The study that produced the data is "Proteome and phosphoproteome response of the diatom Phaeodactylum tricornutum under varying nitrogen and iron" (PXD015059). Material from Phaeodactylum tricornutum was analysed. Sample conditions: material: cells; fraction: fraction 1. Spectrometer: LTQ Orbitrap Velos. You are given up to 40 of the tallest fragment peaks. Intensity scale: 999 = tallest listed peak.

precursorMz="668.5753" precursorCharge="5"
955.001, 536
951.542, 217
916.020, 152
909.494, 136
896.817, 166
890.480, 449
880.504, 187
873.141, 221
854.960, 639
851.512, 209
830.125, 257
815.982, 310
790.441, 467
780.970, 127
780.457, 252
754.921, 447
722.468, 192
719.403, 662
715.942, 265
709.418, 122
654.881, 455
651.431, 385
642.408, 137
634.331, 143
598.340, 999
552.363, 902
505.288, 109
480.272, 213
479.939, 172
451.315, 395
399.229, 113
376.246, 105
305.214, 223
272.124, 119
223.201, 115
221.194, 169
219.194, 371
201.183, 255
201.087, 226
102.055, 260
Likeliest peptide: [iTRAQ8plex]-AEEEK[iTRAQ8plex]LEAAEAEFK[iTRAQ8plex]EAVTK[iTRAQ8plex] (very strong)
Calculated mass: 3337.8692 Da
Precursor error: -8.7 ppm
Share of listed intensity explained: 87%
Cleavages seen: 17 of 18
Measured neutral mass: 3337.840 Da
What each peak is:
102.055  E immonium
201.087  int(EA)
272.124  int(EAA)
305.214  whole tag
376.246  b1
451.315  y1
505.288  b2
552.363  y2
598.340  b5++
634.331  b3
642.408  y6++
651.431  y3
654.881  b6++
709.418  int(EFK[iTRAQ8plex])
715.942  y7++
719.403  b7++
722.468  y4
754.921  b8++
780.457  y8++
780.970  y8++ M+1
790.441  b9++
815.982  y9++
830.125  b14+++
851.512  y5
854.960  b10++
873.141  b15+++
880.504  y10++
890.480  b11++
896.817  b16+++
916.020  y11++
951.542  y12++
955.001  b12++